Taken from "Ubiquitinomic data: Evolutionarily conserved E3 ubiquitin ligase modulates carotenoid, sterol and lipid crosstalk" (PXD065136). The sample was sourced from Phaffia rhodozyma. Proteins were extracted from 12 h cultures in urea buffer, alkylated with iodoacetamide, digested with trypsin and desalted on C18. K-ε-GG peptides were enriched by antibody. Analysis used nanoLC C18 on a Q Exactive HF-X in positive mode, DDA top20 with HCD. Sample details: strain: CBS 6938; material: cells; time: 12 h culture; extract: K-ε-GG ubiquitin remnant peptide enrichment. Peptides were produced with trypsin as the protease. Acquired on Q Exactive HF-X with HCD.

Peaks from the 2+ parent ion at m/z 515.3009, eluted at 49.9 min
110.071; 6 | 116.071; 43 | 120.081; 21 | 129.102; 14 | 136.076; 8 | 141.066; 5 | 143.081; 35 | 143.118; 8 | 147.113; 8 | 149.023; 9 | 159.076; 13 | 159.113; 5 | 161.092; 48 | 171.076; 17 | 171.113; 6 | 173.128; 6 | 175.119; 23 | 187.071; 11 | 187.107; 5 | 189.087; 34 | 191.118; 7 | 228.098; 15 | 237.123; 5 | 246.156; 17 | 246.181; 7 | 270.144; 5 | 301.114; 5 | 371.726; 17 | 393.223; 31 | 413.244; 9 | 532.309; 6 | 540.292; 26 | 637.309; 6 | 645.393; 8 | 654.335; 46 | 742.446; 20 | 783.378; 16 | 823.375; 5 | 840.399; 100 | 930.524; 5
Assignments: 147.113: y1, 532.309: y5, 645.393: y6, 742.446: y7, 371.726: y7++, 930.524: y9, 187.107: b2, 129.102: y1-H2O, 413.244: y8-H2O++, 270.144: b3-H2O, 159.113: a2
Top candidate: VSTPLNLASK (confidence 90%)
Mods: none
Precursor error: +0.6 ppm
Intensity explained: 15%
Bond coverage: 6 of 9
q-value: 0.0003
From protein: Translation initiation factor 1 (EIF-1/SUI1) (A0A0F7SUM9)
Location: 33-42
Protein's organism: Phaffia rhodozyma
Neutral mass: 1028.587 Da
Another precursor seems to contribute: STGENFFAR (2+), giving 175.119: y1, 189.087: b2, 246.156: y2, 393.223: y3, 540.292: y4, 654.335: y5, 783.378: y6, 840.399: y7